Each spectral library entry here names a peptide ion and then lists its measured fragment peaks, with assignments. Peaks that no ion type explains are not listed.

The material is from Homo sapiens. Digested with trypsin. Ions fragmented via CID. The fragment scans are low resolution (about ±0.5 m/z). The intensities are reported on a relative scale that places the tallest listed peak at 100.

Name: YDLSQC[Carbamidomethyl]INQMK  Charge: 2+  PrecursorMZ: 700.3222
461.21 (24) b4-H2O or y7 2+
520.30 (14) y4
561.52 (24) y9 2+
633.37 (9) y5
691.25 (100) precursor-H2O 2+
767.29 (8) b6
793.35 (21) y6
921.44 (14) y7
1008.48 (21) y8
1122.58 (10) b9
1253.43 (10) b10
Est. probability: 0.99

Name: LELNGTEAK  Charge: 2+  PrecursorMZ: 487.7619
215.19 (20) a2
243.13 (29) b2
347.28 (5) y3
356.22 (3) b3
448.32 (20) y4
449.28 (3) y4 M+1
478.92 (31) precursor-H2O 2+
509.24 (3) b5-H2O
527.31 (9) b5
610.28 (4) b6-H2O
619.36 (9) y6
628.39 (3) b6
714.48 (3) y7-H2O
732.46 (100) y7
733.46 (18) y7 M+1
810.45 (3) b8-H2O
828.51 (2) b8
843.42 (2) y8-H2O
861.53 (22) y8
862.56 (5) y8 M+1
Est. probability: 0.99

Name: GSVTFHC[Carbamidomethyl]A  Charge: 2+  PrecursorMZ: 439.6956
145.09 (2) b2
226.21 (26) b3-H2O
244.20 (6) b3
250.14 (4) y2
327.20 (6) b4-H2O
345.23 (21) b4
358.81 (4) y6-H2O 2+
367.81 (47) y6 2+
387.21 (11) y3
388.20 (1) y3 M+1
395.23 (4) b7 2+
430.87 (85) precursor-H2O 2+
474.30 (4) b5-H2O
492.28 (2) b5
534.24 (46) y4
535.26 (8) y4 M+1
629.36 (4) b6
635.33 (100) y5
636.31 (21) y5 M+1
734.34 (16) y6
735.32 (4) y6 M+1
Est. probability: 0.99

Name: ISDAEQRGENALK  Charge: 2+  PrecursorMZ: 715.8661
260.21 (7) y2
331.25 (11) y3
428.39 (6) y4-NH3
445.33 (17) y4
458.40 (12) y8 2+
550.95 (9) b10 2+
558.48 (100) y10 2+
586.41 (33) b11 2+
615.93 (29) y11 2+
631.35 (11) y6
659.49 (26) y12 2+
707.14 (68) precursor-H2O 2+
787.47 (8) y7
800.39 (13) b7
857.47 (5) b8
898.53 (9) y8-NH3
915.54 (23) y8
916.50 (6) y8 M+1
969.50 (10) b9-NH3
986.49 (39) b9
987.48 (11) b9 M+1
1044.61 (6) y9
1100.54 (14) b10
1143.63 (5) a11
1171.59 (48) b11
1172.57 (12) b11 M+1
1256.71 (7) a12
1284.71 (66) b12
1285.74 (16) b12 M+1
Est. probability: 0.99